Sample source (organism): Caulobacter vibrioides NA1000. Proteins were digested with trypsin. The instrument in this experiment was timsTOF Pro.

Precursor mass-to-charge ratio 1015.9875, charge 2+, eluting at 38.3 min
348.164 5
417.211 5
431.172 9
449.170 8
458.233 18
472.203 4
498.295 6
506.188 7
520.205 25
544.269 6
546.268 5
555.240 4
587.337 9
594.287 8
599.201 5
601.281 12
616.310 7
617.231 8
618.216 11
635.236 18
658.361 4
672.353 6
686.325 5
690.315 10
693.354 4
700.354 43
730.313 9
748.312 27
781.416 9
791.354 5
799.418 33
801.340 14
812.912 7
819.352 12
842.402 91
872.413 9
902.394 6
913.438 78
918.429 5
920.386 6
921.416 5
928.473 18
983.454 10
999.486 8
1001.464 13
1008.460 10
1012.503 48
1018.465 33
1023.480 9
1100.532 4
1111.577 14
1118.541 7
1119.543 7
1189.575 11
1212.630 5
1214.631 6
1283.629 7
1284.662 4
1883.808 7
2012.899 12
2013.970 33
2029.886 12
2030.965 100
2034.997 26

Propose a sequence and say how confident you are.
EFGDADIATVVAPEASPADR [99%]

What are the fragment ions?
2030.965 is parent+, 842.402 is y8+, 913.438 is y9+, 1012.503 is y10+, 748.312 is b7+, 520.205 is b5+, 635.236 is b6+, 458.233 is y4+, 1111.577 is y11+, 801.340 is b8-H2O+, 1001.464 is b10-H2O+, 819.352 is b8+, 1189.575 is b12+, 730.313 is b7-H2O+, 617.231 is b6-H2O+, 449.170 is b4+, 1119.543 is b11+ M+1, 616.310 is y6+, 1118.541 is b11+, 902.394 is b9-H2O+, 920.386 is b9+, 1212.630 is y12+, 791.354 is a8+, 1100.532 is b11-H2O+

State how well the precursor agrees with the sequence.
The error is +0.6 ppm, given a calculated m/z of 1015.9869.

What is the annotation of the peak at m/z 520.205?
For m/z 520.205, the assignment is b5+: the first 5 residues (EFGDA), charge 1+.

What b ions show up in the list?
b4, b5, b6, b7, b8, b9, b11 and b12.